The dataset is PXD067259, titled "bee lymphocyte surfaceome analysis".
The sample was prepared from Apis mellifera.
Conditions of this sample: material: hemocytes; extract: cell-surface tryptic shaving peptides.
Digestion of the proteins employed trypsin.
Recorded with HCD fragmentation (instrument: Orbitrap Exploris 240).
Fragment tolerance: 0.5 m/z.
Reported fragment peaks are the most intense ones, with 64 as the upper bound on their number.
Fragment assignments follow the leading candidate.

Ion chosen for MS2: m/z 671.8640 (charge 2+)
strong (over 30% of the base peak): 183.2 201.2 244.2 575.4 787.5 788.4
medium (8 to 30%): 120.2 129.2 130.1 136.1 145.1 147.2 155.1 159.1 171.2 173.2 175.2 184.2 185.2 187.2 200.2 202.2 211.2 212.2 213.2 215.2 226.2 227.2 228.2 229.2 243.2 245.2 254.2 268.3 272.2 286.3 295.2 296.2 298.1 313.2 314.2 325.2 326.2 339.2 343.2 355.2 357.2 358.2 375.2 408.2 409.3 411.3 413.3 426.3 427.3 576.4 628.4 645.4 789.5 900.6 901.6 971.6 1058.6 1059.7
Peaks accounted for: 147.2 = y1, 244.2 = y2, 357.2 = y3, 645.4 = y7, 343.2 = b3, 129.2 = y1-H2O, 226.2 = y2-H2O, 339.2 = y3-H2O, 426.3 = y4-H2O, 628.4 = y7-NH3, 211.2 = b2-H2O, 325.2 = b3-H2O, 201.2 = a2, 427.3 = y4-H2O 13C
Sequence: EVNIELGGSSIPK
Reliability: 99%
Modifications: none; Elemental formula: C58H99N15O21; Share of listed intensity explained: 26%; Bonds covered: 5 of 12; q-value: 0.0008; Protein's organism: Apis mellifera; Stretches of unproven order: E1-N3, I4-L6, G7-S10